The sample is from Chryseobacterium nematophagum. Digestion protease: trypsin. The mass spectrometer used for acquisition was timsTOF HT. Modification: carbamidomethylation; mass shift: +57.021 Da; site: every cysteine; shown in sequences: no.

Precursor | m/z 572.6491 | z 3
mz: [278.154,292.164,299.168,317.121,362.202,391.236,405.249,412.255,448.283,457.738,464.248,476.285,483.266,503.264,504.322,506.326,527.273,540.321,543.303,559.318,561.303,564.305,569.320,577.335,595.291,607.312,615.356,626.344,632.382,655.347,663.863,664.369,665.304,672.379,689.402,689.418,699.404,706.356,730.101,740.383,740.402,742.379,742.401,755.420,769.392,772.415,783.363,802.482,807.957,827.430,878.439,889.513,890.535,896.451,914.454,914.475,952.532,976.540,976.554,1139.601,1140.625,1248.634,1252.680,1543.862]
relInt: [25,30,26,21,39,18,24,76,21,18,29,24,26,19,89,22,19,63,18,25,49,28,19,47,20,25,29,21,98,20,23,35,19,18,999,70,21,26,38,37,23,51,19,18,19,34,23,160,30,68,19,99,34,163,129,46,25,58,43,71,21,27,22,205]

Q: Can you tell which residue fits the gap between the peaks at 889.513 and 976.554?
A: The gap comes to 87.041. The residue that fits is serine (S), residue mass 87.032.

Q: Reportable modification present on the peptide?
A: No modifications to list.

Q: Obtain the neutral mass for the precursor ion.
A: Taking the proton mass 1.00728 off the m/z and then multiplying by 3 gives 1714.925 Da.

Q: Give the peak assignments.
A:
278.154,y2+ +MK
391.236,y3+ +I
504.322,y4+ +L
632.382,y5+ +Q
689.402,y6+ +G
802.482,y7+ +I
889.513,y8+ +S
976.554,y9+ +S
1139.601,y10+ +Y
1252.680,y11+ +I
1543.862,y13+ +YK
807.957,y14++ +A
464.248,b4+
577.335,b5+ +I
740.402,b6+ +Y
827.430,b7+ +S
914.454,b8+ +S
457.738,b8++
615.356,y5-NH3+
672.379,y6-NH3+
561.303,y10-H2O++
559.318,b5-H2O+
896.451,b8-H2O+
292.164,int YK
405.249,int YKI
412.255,int IGQL
476.285,int AYKI

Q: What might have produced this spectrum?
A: TAYKIYSSIGQLIMK, 99%

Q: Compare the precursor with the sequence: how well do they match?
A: -4.3 ppm, based on a calculated m/z of 572.6515.

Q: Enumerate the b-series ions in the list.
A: b4, b5, b6, b7 and b8.

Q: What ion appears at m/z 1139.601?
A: Ion y10+ is the peak at m/z 1139.601: the last 10 residues (YSSIGQLIMK), charge 1+.